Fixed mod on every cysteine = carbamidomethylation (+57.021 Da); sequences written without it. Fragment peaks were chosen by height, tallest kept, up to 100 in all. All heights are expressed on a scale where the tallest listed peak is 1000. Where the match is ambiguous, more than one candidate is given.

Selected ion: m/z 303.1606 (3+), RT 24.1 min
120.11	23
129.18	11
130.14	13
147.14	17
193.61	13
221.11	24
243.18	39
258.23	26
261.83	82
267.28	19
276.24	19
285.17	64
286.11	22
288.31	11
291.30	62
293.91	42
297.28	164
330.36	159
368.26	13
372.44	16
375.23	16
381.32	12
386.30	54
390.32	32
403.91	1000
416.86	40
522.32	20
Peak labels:
120.11	immonium F
221.11	a2
261.83	y4²⁺
297.28	p-H2O³⁺
330.36	y5²⁺
386.30	b3
403.91	y6²⁺
522.32	y4
Match: TFHFVEK - 0.99
Chemical formula: C44H62N10O11 | Mass error: +0.0 ppm | Order not fixed by the main ion series: F4-K7

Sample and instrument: The sample derives from Verticillium longisporum. The study compares the secreted proteins (exoproteome) of the vascular plant pathogen Verticillium longisporum grown in different media, including non-plant media, pectin-rich simulated xylem medium and xylem sap extracted from Brassica napus. Pre-grown mycelium was shifted into each medium for four days, and supernatant proteins were analysed by gel-based label-free LC-MS/MS. The sample: strain: Vl43; material: culture supernatant (exoproteome); medium: simulated xylem medium; time: 4 days in test medium after 4 days pre-culture. Protease used: trypsin. Precursors were fragmented using CID; instrument: LTQ Orbitrap Velos. Fragment masses are of low resolution, good to about 0.5 m/z.